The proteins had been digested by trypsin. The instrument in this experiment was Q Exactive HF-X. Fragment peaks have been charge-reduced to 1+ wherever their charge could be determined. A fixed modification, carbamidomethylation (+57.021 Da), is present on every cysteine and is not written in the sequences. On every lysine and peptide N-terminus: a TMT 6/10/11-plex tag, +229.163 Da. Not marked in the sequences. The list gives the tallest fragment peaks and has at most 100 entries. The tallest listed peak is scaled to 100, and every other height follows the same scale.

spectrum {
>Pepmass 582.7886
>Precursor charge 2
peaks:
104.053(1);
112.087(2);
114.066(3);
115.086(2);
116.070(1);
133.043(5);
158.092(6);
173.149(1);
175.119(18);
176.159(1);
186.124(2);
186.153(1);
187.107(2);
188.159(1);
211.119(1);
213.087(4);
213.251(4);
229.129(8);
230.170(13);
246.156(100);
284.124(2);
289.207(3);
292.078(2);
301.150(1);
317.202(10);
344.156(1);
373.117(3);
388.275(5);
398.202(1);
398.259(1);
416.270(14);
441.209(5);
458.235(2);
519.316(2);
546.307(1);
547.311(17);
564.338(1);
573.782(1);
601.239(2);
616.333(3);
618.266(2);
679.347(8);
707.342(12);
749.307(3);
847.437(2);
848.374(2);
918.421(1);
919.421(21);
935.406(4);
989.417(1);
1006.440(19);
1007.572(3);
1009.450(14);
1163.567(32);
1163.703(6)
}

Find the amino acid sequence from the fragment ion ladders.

The precursor's neutral mass is 1163.563 Da, given m/z 582.7886 and charge 2+.

y-ion series, C-terminus onward, starting at 19.018 (water plus a proton):
y1 175.119: +156.101 = R
y2 246.156: +71.037 = A
y4 458.235: +212.079 = a gap (could be D + P, in either order)
y5 618.266: +160.031 = C(+57.02)
y6 749.307: +131.041 = M
y7 848.374: +99.067 = V
Difference between MH+ and the last y ion: 316.20 = S with the terminal +229.16

Series: b; read from: N-terminus; start: a proton (1.007):
b1 317.202: +316.195 = S with the terminal +229.16
b2 416.270: +99.068 = V
b3 547.311: +131.041 = M
b4 707.342: +160.031 = C(+57.02)
b6 919.421: +212.079 = a gap (could be D + P, in either order)
Going from the last b ion to the whole peptide (MH+ minus water): 227.14 = a gap (could be A + R, or L/I + N, or Q + V, in either order)

So far the sequence reads SVMC[212.079 Da]AR, with masses in place of the unread parts.

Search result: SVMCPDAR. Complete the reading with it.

The gap of 212.079 is PD, calculated 212.080.
The peptide's calculated mass is 1163.563 Da.

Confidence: almost certain, 99%
Peaks accounted for:
  104.053 imm. M
  112.087 imm. R-NH3
  133.043 imm. C(cam)
  158.092 y1-NH3
  175.119 y1
  213.087 internal PD
  229.129 y2-NH3
  230.170 cleaved tag
  246.156 y2
  284.124 internal PDA
  289.207 a1
  292.078 internal MC
  317.202 b1
  344.156 y3-NH3
  373.117 internal CPD
  388.275 a2
  398.259 b2-H2O
  416.270 b2
  441.209 y4-NH3
  458.235 y4
  519.316 a3
  547.311 b3
  573.782 p-H2O++
  601.239 y5-NH3
  618.266 y5
  679.347 a4
  707.342 b4
  749.307 y6
  848.374 y7
  919.421 b6